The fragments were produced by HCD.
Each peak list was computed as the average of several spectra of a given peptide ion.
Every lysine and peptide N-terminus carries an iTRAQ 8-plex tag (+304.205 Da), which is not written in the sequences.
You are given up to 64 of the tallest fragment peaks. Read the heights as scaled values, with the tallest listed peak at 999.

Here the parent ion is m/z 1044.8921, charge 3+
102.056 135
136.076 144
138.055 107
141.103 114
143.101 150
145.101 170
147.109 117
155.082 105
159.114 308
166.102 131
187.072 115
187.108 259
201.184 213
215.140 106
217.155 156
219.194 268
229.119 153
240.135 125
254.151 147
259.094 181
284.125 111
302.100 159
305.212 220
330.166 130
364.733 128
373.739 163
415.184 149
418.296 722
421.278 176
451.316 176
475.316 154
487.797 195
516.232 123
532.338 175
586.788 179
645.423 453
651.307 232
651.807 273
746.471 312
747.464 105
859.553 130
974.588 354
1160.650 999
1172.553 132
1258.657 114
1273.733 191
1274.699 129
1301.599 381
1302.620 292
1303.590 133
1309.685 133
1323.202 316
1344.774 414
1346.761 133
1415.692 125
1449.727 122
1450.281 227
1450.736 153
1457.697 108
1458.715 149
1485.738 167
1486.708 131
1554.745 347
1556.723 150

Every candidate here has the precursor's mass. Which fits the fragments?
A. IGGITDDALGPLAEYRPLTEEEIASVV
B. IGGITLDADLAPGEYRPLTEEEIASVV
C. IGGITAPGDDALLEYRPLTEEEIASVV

Final answer: B, IGGITLDADLAPGEYRPLTEEEIASVV. The number of matched b and y ions is 10 for A, 13 for B and 9 for C.

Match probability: 99%
Assigned peaks:
- 102.056: Imm-E
- 136.076: Imm-Y
- 217.155: y2
- 284.125: int PGE
- 302.100: int DAD
- 305.212: intact tag
- 330.166: int TLD
- 415.184: int LDAD
- 418.296: b1
- 475.316: b2
- 532.338: b3
- 645.423: b4
- 746.471: b5
- 747.464: b5 iso1
- 859.553: b6
- 974.588: b7
- 1160.650: b9
- 1258.657: b21++
- 1273.733: b10
- 1323.202: b22++
- 1344.774: b11
- 1449.727: b25-H2O++